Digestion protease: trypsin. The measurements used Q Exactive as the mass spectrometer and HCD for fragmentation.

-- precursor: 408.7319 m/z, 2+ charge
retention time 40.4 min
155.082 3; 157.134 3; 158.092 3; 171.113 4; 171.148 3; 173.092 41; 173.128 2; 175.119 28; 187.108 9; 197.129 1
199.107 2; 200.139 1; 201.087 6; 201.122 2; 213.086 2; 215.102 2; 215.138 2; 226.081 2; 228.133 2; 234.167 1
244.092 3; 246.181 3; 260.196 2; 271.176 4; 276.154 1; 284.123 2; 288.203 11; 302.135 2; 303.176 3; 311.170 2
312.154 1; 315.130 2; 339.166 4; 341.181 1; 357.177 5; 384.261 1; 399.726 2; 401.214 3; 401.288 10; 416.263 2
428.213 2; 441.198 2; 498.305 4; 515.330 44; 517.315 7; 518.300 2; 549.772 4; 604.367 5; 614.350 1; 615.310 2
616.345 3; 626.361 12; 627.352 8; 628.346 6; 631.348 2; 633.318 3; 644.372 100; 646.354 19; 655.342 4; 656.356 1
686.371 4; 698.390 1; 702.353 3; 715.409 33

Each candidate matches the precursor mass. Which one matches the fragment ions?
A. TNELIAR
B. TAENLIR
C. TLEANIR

Choice B (TAENLIR).

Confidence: 99%
Peaks accounted for:
644.372: y(5)
515.330: y(4)
173.092: b(2)
715.409: y(6)
175.119: y(1)
626.361: y(5)-H2O
288.203: y(2)
401.288: y(3)
627.352: y(5)-NH3
201.087: int AE
357.177: int ENL
339.166: int ENL-H2O
271.176: y(2)-NH3
498.305: y(4)-NH3
158.092: y(1)-NH3
155.082: b(2)-H2O
244.092: int EN
226.081: int EN-H2O
228.133: int NL
302.135: b(3)
399.726: parent-H2O^2
284.123: b(3)-H2O
428.213: int AENL
315.130: int AEN
384.261: y(3)-NH3
698.390: y(6)-NH3
200.139: int NL-CO